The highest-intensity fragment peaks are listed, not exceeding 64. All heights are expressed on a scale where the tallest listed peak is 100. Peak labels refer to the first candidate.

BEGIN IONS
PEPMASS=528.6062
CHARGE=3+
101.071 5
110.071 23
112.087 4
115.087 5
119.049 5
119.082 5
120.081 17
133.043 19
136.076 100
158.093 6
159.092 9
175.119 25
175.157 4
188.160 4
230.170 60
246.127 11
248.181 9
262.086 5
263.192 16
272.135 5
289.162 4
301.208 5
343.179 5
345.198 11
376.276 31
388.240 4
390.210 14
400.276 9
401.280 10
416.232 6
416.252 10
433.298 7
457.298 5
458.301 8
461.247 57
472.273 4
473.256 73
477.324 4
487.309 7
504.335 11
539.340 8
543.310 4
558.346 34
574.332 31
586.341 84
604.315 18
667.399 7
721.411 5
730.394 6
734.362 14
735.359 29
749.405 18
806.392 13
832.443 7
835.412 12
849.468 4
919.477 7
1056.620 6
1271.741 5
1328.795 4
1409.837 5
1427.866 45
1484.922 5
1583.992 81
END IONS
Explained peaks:
immonium R-NH3: 112.09
immonium C(cam): 133.04
immonium Y: 136.08
y1-NH3: 158.09
y1: 175.12
cleaved tag: 230.17
int TC[+57.0215]: 262.09
y2-NH3: 272.14
y2: 289.16
b1: 345.20
a2: 388.24
y3: 390.21
b2: 416.23
y4: 461.25
b3: 473.26
a4: 558.35
y5: 574.33
b4: 586.34
a5: 721.41
y6: 734.36
b5: 749.41
b6-H2O: 832.44
y7: 835.41
Best hit: [+229.1629]-DAGIYTC[+57.0215]IATNR, very strong, 99%
Modified residues: a TMT 6/10/11-plex tag on the N-terminus and carbamidomethylation on C7 | Mass error: -0.5 ppm | Matched intensity: 56% | Bond coverage: 11 of 11 | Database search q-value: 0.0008 | Taxon: Homo sapiens | Neutral mass: 1582.797 Da | Order taken from the database: none

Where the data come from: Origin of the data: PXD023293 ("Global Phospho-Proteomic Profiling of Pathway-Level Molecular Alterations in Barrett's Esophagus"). This one is from Homo sapiens. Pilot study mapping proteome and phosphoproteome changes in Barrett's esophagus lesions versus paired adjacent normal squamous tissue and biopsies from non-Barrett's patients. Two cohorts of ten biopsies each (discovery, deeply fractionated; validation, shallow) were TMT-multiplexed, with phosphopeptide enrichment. Experimental condition: material: esophageal biopsy; multiplexed: Barrett's esophagus, paired adjacent normal and non-Barrett's control biopsies. Protease: trypsin. MS used: Q Exactive HF-X. Processing: isotope clusters collapsed and converted to charge 1; other peaks left as measured.